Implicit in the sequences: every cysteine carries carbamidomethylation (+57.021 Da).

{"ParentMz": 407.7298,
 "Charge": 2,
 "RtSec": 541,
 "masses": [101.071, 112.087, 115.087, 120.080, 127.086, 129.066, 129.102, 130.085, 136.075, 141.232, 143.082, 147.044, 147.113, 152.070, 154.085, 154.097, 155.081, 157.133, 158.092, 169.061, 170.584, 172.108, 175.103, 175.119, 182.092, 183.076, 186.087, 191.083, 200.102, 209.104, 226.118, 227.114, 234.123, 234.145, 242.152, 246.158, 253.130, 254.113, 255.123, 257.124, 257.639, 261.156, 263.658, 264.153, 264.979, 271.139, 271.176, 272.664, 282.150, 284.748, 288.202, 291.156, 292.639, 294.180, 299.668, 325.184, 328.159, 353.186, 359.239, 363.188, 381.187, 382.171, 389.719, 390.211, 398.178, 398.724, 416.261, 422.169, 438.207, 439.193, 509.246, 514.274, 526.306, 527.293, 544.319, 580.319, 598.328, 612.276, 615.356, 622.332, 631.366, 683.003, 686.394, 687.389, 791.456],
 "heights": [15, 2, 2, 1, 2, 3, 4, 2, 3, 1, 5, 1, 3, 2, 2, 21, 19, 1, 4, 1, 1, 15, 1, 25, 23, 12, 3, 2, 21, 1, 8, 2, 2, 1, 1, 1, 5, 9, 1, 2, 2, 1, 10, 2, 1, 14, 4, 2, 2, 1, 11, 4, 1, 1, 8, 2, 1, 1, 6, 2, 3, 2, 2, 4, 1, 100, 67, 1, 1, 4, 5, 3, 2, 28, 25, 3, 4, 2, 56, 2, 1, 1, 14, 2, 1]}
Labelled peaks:
prec-H2O++ 398.724
y4+ 416.261
y6+ 615.356
y5-NH3+ 527.293
y5+ 544.319
y1+ 175.119
b2-H2O+ 182.092
b2+ 200.102
a1+ 101.071
a2+ 172.108
y7+ 686.394
b3+ 271.139
b2-NH3+ 183.076
y2+ 288.202
b3-NH3+ 254.113
y6-NH3++ 299.668
y3+ 359.239
b6-H2O+ 509.246
b3-H2O+ 253.130
internal AA 143.082
y6-NH3+ 598.328
y2-NH3+ 271.176
b5-NH3+ 439.193
y1-NH3+ 158.092
internal GA 129.066
b4-H2O+ 381.187
internal QG 186.087
internal AA-CO 115.087
immonium R-NH3 112.087
b7-H2O+ 622.332
b4-NH3+ 382.171
y5++ 272.664
internal AQG 257.124
y5-NH3++ 264.153
internal GAL 242.152
internal AAQG 328.159
b5-H2O+ 438.207
Peptide: QAAQGALR
Probability correct: 0.99
Close rivals: none
Formula: C33H59N13O11; Precursor mass error: -0.8 ppm; Explained intensity: 79%; Cleavages seen: 7 of 7; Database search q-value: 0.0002; Source protein: Secretory carrier-associated membrane protein (AXG93_59s1310, A0A176W508); Location: 364-371; Taxon: Marchantia polymorpha; Residues the ladder does not order: none

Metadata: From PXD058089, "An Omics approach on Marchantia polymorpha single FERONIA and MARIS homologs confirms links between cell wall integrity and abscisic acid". This one is from Marchantia polymorpha. The sample: run type: fraction series; material: thallus with rhizoids; pooled conditions: Tak-1, Tak-2, Mpfer-1, Mpmri-1; extract: strong cation exchange fractionation; fraction: SCX fraction 5. Proteolysis: trypsin. Mass spectrometer: Q Exactive Plus. Fragmentation method: HCD.